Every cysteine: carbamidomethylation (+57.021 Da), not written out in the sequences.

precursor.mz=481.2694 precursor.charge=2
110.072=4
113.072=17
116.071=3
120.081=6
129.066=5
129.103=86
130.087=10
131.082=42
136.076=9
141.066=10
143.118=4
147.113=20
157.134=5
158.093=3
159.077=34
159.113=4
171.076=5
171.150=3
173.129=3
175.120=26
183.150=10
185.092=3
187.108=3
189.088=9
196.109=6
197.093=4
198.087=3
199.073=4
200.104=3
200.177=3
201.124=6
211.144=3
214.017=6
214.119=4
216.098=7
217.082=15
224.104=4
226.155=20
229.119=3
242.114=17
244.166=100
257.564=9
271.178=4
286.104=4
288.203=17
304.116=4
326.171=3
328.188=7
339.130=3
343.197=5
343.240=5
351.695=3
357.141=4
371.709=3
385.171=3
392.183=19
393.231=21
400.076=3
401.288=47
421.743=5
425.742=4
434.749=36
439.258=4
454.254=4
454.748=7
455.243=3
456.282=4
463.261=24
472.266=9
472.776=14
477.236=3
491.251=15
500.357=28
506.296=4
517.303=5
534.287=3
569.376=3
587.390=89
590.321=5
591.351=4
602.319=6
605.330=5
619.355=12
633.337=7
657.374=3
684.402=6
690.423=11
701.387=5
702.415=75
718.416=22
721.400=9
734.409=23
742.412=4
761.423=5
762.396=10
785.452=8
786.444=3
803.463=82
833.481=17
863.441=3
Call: GTTDSVLIR
Probability correct: 0.99
Modifications: none
Calculated monoisotopic mass: 960.5240 Da
Precursor mass error: +0.2 ppm
Intensity explained: 45%
Bond coverage: 7 of 8
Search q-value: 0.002
Protein match: Annexin A4 isoform X1 (anxa4, A0AC58GJ28)
Protein positions: 264-272
Protein's organism: Danio rerio
Measured neutral mass: 960.524 Da
Specificity: one end was not made by the enzyme
Fragment assignments:
| m/z | ion |
|---|---|
| 131.08 | a2 |
| 141.07 | b2-H2O |
| 158.09 | y1-NH3 |
| 159.08 | b2 |
| 159.11 | int. SV-CO |
| 175.12 | y1 |
| 187.11 | int. SV |
| 189.09 | int. TD-CO |
| 199.07 | int. TD-H2O |
| 217.08 | int. TD |
| 242.11 | b3-H2O |
| 271.18 | y2-NH3 |
| 286.10 | int. TDS-H2O |
| 288.20 | y2 |
| 304.12 | int. TDS |
| 343.20 | y6-NH3^2 |
| 357.14 | b4-H2O |
| 393.23 | y7-H2O^2 |
| 401.29 | y3 |
| 472.27 | precursor-H2O^2 |
| 500.36 | y4 |
| 569.38 | y5-H2O |
| 587.39 | y5 |
| 684.40 | y6-H2O |
| 702.42 | y6 |
| 785.45 | y7-H2O |
| 786.44 | y7-NH3 |
| 803.46 | y7 |

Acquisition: The sample derives from Danio rerio. Sample details: material: gastrointestinal tract. Proteolysis was carried out with trypsin. The mass spectrometer used was Q Exactive HF, with HCD as the fragmentation method.